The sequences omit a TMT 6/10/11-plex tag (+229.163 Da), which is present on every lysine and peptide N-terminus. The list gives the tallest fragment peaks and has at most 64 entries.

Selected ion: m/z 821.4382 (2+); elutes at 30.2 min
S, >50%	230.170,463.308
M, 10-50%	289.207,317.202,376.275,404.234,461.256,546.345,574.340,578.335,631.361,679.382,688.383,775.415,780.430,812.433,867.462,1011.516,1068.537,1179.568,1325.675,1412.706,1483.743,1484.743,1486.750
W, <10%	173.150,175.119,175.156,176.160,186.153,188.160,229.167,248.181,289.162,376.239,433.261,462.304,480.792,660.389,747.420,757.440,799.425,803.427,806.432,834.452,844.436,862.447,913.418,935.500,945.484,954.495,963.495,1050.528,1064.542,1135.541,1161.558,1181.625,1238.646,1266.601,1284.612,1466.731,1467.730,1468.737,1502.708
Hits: {"SSGLGGSSTTDSK": "99%"}
Modifications: only the fixed ones; Molecular formula: C61[13C]8H118N16[15N]2O27; Calculated mass: 1640.8623 Da; Mass error: -0.3 ppm; Intensity explained: 77%; Cleavages seen: 12 of 12; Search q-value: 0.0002; Taxon: Drosophila melanogaster; Precursor neutral mass: 1640.862 Da; Order not fixed by the main ion series: none
Matched peaks:
cleaved tag	230.170
a1	289.207
b1	317.202
a2	376.239
y1	376.275
b2	404.234
a3	433.261
b3	461.256
y2	463.308
a4	546.345
b4	574.340
y3	578.335
b5	631.361
a6	660.389
y4	679.382
b6	688.383
a7	747.420
b7	775.415
y5	780.430
precursor-H2O^2+	812.433
a8	834.452
b8-H2O	844.436
b8	862.447
y6	867.462
a9	935.500
b9-H2O	945.484
y7	954.495
b9	963.495
y8	1011.516
y9-H2O	1050.528
b10	1064.542
y9	1068.537
b11-H2O	1161.558
b11	1179.568
y10	1181.625
y11	1238.646
b12	1266.601
y12	1325.675

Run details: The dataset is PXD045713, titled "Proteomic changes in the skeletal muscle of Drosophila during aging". The sample is from Drosophila melanogaster. Sample details: run type: fraction series; strain: w1118; material: thorax (skeletal muscle), male; mixed conditions: age 1 week and 8 weeks; fraction: 13. Protease for the digest: trypsin. Precursors were fragmented using HCD; instrument: Orbitrap Fusion.